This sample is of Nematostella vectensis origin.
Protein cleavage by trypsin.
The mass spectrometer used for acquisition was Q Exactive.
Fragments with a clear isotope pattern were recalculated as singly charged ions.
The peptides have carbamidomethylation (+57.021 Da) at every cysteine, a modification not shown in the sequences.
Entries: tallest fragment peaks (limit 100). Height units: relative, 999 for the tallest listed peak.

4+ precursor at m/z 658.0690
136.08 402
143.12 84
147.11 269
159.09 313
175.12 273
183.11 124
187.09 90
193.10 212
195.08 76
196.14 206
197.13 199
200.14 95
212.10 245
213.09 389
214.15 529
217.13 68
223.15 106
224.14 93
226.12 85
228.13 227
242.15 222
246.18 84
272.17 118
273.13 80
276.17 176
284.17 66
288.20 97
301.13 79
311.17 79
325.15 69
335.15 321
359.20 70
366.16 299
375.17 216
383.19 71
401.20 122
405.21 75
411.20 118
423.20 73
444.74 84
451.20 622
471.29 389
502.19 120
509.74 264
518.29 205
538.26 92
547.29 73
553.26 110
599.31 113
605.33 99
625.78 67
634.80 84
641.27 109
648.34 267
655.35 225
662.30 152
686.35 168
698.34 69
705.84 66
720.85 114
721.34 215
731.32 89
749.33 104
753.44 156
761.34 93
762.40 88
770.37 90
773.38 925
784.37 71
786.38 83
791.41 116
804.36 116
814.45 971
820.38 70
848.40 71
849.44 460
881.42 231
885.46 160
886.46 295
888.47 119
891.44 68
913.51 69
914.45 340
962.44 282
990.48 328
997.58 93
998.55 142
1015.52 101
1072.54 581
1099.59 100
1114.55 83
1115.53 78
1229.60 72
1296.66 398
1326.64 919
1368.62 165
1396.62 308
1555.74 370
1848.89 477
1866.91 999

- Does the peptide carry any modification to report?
  None to report.

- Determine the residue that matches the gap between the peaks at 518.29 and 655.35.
  The spacing of 137.06 matches histidine (H), whose residue mass is 137.06.

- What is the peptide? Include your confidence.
  HQGQPNSVNLNNPDSIQMHLETR
Est. probability: 99%

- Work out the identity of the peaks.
  175.12 y1; 276.17 y2; 405.21 y3; 518.29 y4; 655.35 y5; 786.38 y6; 914.45 y7; 1114.55 y9; 1229.60 y10; 1326.64 y11; 720.85 y12^2+; 891.44 y15^2+; 451.20 b4; 662.30 b6; 749.33 b7; 375.17 b7^2+; 848.40 b8; 962.44 b9; 538.26 b10^2+; 731.32 b7-H2O; 366.16 b7-H2O^2+; 721.34 a7

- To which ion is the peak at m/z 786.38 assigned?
  m/z 786.38 represents y6, namely the last 6 residues (MHLETR), charge 1+.